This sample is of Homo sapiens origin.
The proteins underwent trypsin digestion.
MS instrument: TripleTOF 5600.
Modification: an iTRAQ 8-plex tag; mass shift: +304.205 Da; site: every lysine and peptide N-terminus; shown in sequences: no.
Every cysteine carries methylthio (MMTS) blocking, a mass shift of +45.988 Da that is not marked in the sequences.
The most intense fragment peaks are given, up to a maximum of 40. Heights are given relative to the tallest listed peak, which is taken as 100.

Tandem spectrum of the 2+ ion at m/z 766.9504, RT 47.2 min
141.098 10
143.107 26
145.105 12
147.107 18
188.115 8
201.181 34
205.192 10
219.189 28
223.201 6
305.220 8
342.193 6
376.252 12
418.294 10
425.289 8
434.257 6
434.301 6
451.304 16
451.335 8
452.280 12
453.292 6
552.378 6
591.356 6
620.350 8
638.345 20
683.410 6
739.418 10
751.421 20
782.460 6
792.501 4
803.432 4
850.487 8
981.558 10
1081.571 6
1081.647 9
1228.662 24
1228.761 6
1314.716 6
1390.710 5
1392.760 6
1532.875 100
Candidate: FGELVMTK
Conf.: probable, 90%
Competing matches: -
PTMs: only the fixed ones | Monoisotopic mass: 1531.8894 Da | Precursor mass error: -2.0 ppm | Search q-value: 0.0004 | Protein match: Trifunctional enzyme subunit alpha, mitochondrial (HADHA, P40939) | Location: 327-334 | Precursor neutral mass: 1531.886 Da | Order taken from the database: G2-E3, M6-K8
Fragment assignments:
ion	m/z
b1	452.28
b3	638.35
y3	683.41
b4	751.42
y4	782.46
b5	850.49